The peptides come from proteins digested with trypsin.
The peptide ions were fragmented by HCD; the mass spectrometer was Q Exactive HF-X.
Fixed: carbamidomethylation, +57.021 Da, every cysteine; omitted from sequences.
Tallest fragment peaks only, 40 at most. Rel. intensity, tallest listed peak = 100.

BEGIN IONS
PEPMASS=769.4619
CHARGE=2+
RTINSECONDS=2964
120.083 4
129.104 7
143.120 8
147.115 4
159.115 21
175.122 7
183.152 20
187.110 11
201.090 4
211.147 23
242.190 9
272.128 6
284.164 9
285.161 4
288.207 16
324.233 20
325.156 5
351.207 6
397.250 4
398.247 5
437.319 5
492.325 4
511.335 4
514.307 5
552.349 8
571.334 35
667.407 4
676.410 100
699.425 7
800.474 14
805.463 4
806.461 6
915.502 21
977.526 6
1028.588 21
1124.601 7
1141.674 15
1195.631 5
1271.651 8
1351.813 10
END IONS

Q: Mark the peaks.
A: 676.410 y12++, 571.334 y5, 211.147 int(PI), 159.115 a2, 1028.588 y9, 915.502 y8, 324.233 int(PIL), 183.152 int(PI-CO), 288.207 y2, 1141.674 y10, 800.474 y7, 187.110 b2, 1351.813 y12, 284.164 b3, 552.349 int(PILLD), 175.122 y1, 699.425 y6, 514.307 y4, 437.319 int(PILL), 667.407 y12-H2O++, 492.325 b5-H2O, 397.250 b4

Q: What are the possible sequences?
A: SVPILLDTKGPEIR
Certainty: high

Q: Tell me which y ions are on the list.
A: y1, y2, y4, y5, y6, y7, y8, y9, y10 and y12.

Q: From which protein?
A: Pyruvate kinase (pyk, A0A1D2LXA8, Brochothrix thermosphacta), residues 60 to 73.

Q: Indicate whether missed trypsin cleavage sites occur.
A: The chain stayed uncut after K9, which makes 1.